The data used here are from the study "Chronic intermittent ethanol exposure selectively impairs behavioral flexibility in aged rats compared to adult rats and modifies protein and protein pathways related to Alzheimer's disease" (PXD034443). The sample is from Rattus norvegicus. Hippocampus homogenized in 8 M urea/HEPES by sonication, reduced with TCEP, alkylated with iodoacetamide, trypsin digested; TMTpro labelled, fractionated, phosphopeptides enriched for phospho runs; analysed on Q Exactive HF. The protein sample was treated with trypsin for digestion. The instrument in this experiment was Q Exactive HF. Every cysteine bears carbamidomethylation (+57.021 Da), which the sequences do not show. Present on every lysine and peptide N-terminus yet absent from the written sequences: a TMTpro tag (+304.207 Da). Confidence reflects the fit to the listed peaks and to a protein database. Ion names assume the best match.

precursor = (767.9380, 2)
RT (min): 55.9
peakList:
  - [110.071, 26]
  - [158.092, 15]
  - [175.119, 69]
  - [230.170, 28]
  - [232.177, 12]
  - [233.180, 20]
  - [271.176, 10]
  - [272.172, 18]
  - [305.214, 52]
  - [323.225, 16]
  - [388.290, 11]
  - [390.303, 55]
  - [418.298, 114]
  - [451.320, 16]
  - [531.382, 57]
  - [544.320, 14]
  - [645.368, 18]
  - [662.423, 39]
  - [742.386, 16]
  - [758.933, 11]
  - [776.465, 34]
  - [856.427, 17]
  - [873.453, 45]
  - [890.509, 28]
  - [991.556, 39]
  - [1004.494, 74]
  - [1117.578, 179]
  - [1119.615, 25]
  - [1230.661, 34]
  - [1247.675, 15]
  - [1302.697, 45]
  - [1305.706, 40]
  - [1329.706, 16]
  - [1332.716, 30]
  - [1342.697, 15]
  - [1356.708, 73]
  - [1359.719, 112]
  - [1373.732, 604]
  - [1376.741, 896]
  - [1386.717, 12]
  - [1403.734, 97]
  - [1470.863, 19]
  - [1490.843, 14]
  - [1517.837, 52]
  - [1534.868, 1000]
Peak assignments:
175.119 y1+
544.320 y4+
645.368 y5+
873.453 y7+
1004.494 y8+
1117.578 y9+
418.298 b1+
531.382 b2+
662.423 b3+
776.465 b4+
890.509 b5+
991.556 b6+
1119.615 b7+
1247.675 b8+
158.092 y1-NH3+
271.176 y2-NH3+
742.386 y6-NH3+
856.427 y7-NH3+
390.303 a1+
758.933 parent-H2O++
1534.868 parent+
305.214 tag ion
Top hit: ILMNNTQQLR (confident)
PTMs: only the fixed ones | Elemental formula: C59[13C]7H116N18[15N]2O19S | Share of listed intensity explained: 47% | Source protein: Protein unc-13 homolog A (Unc13a, Q62768) | Protein positions: 1267-1276 | Organism: Rattus norvegicus | Specificity: one end was not made by the enzyme | Order not shown by the fragments: none